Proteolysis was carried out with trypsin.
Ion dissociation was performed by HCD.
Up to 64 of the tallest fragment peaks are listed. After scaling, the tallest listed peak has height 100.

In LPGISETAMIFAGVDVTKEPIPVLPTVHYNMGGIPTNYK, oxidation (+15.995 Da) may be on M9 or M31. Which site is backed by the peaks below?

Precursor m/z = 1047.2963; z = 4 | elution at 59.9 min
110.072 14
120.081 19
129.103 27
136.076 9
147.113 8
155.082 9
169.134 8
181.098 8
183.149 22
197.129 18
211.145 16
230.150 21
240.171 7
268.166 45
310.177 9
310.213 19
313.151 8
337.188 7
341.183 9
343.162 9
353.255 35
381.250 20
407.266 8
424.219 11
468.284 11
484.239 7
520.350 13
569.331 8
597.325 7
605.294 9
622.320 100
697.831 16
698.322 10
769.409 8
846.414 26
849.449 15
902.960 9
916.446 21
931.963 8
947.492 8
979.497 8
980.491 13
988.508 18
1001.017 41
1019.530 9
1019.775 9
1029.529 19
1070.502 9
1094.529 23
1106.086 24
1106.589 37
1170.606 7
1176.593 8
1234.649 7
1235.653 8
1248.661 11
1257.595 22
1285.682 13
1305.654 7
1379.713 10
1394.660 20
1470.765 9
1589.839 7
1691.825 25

For y15(2+) at 846.414, y18(2+) at 1001.017 and y15 at 1691.825, M9 gives a match and placement on M31 gives none. So it is M9: LPGISETAM(+15.99)IFAGVDVTKEPIPVLPTVHYNMGGIPTNYK.

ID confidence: confident, 99%
Peak labels: 110.072 imm H | 120.081 imm F | 129.103 y1-H2O | 136.076 imm Y | 147.113 y1 | 155.082 internal PG | 169.134 internal PV-CO | 183.149 a2 | 197.129 internal PV | 211.145 b2 | 230.150 internal TK | 240.171 a3 | 268.166 b3 | 310.177 y2 | 310.213 internal IPV | 313.151 internal PTN | 343.162 internal AGVD | 353.255 a4 | 381.250 b4 | 407.266 internal PIPV | 424.219 y3 | 468.284 b5 | 484.239 internal PGISE | 520.350 internal PIPVL | 569.331 a6 | 597.325 b6 | 605.294 y5-NH3 | 622.320 y5 | 697.831 y12(2+) | 769.409 b8 | 846.414 y15(2+) | 849.449 y8 | 902.960 y16(2+) | 916.446 b9 | 979.497 b19-H2O(2+) | 980.491 y9 | 988.508 b19(2+) | 1001.017 y18(2+) | 1029.529 b10 | 1094.529 y10 | 1106.086 y20(2+) | 1106.589 y20(2+) iso1 | 1170.606 y21(2+) | 1176.593 b11 | 1234.649 y22(2+) | 1257.595 y11 | 1394.660 y12 | 1691.825 y15